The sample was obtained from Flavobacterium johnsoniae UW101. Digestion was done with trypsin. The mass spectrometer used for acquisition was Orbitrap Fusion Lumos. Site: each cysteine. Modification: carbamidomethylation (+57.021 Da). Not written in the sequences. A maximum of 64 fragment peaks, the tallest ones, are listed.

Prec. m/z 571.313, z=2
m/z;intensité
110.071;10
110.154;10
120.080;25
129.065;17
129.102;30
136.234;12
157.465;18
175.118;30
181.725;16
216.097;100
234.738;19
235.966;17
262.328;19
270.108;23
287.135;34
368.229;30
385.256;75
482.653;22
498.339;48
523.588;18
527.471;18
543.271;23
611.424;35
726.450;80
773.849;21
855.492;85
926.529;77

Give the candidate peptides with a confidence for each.
TNAEDIIPIR
How sure: 0.99

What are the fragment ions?
175.118 y1, 216.097 b2, 270.108 b3-NH3, 287.135 b3, 368.229 y3-NH3, 385.256 y3, 498.339 y4, 611.424 y5, 726.450 y6, 855.492 y7, 926.529 y8

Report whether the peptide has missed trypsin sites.
Count: 0.

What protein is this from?
Uncharacterized protein (Fjoh_5038, A5F9T4), residues 77 to 86.